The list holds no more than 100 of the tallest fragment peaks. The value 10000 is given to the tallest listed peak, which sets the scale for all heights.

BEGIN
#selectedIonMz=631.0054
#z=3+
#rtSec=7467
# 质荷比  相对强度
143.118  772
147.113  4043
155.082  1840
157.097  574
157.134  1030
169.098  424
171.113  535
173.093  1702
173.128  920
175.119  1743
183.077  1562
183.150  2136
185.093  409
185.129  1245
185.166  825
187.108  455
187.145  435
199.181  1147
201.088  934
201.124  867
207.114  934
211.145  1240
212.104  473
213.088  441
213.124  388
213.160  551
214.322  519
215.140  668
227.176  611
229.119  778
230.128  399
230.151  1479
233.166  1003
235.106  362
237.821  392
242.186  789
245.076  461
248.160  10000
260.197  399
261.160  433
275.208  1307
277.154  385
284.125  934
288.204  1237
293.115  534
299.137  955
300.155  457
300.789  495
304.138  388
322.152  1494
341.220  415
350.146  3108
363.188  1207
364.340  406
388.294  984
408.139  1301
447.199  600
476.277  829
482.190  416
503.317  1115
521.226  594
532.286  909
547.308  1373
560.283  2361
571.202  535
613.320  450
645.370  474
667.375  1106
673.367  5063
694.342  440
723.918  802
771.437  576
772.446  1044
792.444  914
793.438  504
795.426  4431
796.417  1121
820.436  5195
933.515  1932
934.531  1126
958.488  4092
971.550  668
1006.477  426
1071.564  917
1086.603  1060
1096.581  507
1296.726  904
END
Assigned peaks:
* 820.436 = b7
* 673.367 = b6
* 795.426 = y6
* 958.488 = y7
* 147.113 = y1
* 350.146 = b3
* 560.283 = b5
* 933.515 = b8
* 322.152 = a3
* 275.208 = y2
* 408.139 = internal-YED
* 503.317 = y4
* 388.294 = y3
* 1071.564 = y8
* 792.444 = a7
* 532.286 = a5
* 447.199 = b4
* 521.226 = internal-YEDL
* 771.437 = y12++
* 571.202 = internal-YYED
* 1096.581 = b9
* 645.370 = a6
* 213.088 = b2
* 185.093 = a2
Match: [Delta:H(2)C(2)]-EGHPILFLYYEDLKK, probability 85%
PTMs: an acetaldehyde adduct on the N-terminus
Calculated monoisotopic mass: 1889.9927 Da
Precursor mass error: +0.9 ppm
Bonds covered: 12 of 14
Residues the ladder does not order: E1-G2, Y10-E11

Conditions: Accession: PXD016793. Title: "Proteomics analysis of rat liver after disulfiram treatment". Sample organism: Rattus norvegicus. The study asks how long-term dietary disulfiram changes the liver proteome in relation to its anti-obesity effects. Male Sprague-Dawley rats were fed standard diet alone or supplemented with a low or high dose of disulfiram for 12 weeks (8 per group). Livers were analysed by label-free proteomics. Conditions of this sample: strain: Sprague-Dawley; material: liver; treatment: disulfiram; dose: 100 mg/kg body weight; medium: standard diet; time: 12 weeks. Proteins were subjected to digestion with trypsin. Which instrument and fragmentation? Q Exactive and HCD.